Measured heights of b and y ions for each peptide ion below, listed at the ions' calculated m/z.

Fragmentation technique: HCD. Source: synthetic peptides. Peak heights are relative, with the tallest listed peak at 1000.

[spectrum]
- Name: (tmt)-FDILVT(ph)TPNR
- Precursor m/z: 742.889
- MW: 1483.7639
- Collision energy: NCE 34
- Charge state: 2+
Ion m/z,Intensity,Annotation
175.119,300,y_1
289.162,30,y_2
377.239,300,b_1
386.215,260,y_3
487.262,290,y_4
492.266,1000,b_2
605.350,300,b_3
718.434,430,b_4
817.502,190,b_5

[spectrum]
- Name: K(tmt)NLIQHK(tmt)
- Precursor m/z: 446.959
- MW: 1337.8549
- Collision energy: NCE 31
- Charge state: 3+
Ion m/z,Intensity,Annotation
257.171,320,y_2(2+)
293.200,90,b_3(2+)
321.200,50,y_3(2+)
376.276,650,y_1
377.742,50,y_4(2+)
472.308,670,b_2
491.306,50,y_6(2+)
513.335,660,y_2
585.392,1000,b_3
641.393,470,y_3
698.476,330,b_4
754.477,60,y_4
826.535,100,b_5

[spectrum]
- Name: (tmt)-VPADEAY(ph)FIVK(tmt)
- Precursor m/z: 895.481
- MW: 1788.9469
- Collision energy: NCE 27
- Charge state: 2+
Ion m/z,Intensity,Annotation
329.239,1000,b_1
376.276,280,y_1
426.291,10,b_2
475.344,100,y_2
497.328,40,b_3
588.428,30,y_3
612.355,240,b_4
731.365,250,y_10(2+)
735.497,40,y_4
741.398,40,b_5
812.435,20,b_6
978.526,20,y_5
1049.563,40,y_6
1055.465,10,b_7
1178.606,30,y_7
1202.533,10,b_8
1293.633,30,y_8
1315.617,30,b_9
1414.686,60,b_10
1461.723,320,y_10

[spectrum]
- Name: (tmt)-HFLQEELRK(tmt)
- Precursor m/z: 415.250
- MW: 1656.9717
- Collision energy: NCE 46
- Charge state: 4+
Ion m/z,Intensity,Annotation
184.118,110,b_1(2+)
257.652,10,b_2(2+)
266.692,10,y_2(2+)
323.234,100,y_3(2+)
367.229,1000,b_1
376.276,240,y_1
387.755,30,y_4(2+)
452.277,30,y_5(2+)
514.298,200,b_2
516.306,30,y_6(2+)
572.848,10,y_7(2+)
627.382,30,b_3

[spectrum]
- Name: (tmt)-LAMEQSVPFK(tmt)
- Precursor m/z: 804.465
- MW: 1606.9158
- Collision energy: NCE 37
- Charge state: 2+
Ion m/z,Intensity,Annotation
343.254,290,b_1
376.276,300,y_1
414.291,300,b_2
523.344,60,y_2
545.332,170,b_3
620.397,1000,y_3
674.374,220,b_4
719.465,90,y_4
802.433,220,b_5
806.497,80,y_5
889.465,370,b_6
934.556,40,y_6
988.534,170,b_7
1063.599,40,y_7
1194.639,30,y_8
1232.655,10,b_9
1265.676,40,y_9